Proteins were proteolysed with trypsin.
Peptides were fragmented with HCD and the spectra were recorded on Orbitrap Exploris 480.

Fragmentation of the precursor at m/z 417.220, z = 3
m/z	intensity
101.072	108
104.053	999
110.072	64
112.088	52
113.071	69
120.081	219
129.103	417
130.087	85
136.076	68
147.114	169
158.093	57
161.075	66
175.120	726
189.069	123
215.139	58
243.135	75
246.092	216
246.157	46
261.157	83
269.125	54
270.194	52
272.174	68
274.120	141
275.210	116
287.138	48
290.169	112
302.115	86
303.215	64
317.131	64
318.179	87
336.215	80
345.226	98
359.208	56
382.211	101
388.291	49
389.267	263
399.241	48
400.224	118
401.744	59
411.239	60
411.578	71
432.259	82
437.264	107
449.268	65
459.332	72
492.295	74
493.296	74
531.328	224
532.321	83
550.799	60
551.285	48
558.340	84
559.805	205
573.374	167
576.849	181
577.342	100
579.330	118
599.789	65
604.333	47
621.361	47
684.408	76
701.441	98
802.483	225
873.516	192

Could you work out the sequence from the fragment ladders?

Precursor: m/z 417.220; charge: 3+; neutral mass: 1248.638 Da.

y ions read from the C-terminal end; the starting point is water plus a proton (19.018):
y1 147.114: +128.096 = K
y2 275.210: +128.096 = K
y3 388.291: +113.081 = L/I
y4 459.332: +71.041 = A
y5 573.374: +114.042 = N
y6 701.441: +128.067 = Q
y7 802.483: +101.042 = T
y8 873.516: +71.033 = A
Beyond the last y ion, up to the whole peptide (MH+): 376.13 = a stretch that the mass alone does not identify

b series (read from the N-terminus; start 1.007, a proton):
b2 189.069: +188.062 = possibly G + M, or S + T (order not shown)
b3 246.092: +57.023 = G

Between the cleavages of b 246.092 and y 873.516, by the precursor mass: 131.04 = M

These singly charged ions give only part of the sequence: <188.062>GMATQNALKK. I and L are not distinguished.

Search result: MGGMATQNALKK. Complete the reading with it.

- MG: calculated 188.062, observed 188.062
Total: 1248.632 Da calculated, 1248.638 Da from the precursor.

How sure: 99%
Peak annotations:
| m/z | ion |
|---|---|
| 101.07 | Q immonium |
| 104.05 | M immonium |
| 129.10 | y1-18 |
| 130.09 | y1-17 |
| 147.11 | y1 |
| 161.08 | a2 |
| 189.07 | b2 |
| 246.09 | b3 |
| 275.21 | y2 |
| 317.13 | internal GGMA |
| 388.29 | y3 |
| 401.74 | y7^2+ |
| 437.26 | y8^2+ |
| 459.33 | y4 |
| 550.80 | y11-18^2+ |
| 551.29 | y11-17^2+ |
| 559.81 | y11^2+ |
| 573.37 | y5 |
| 684.41 | y6-17 |
| 701.44 | y6 |
| 802.48 | y7 |
| 873.52 | y8 |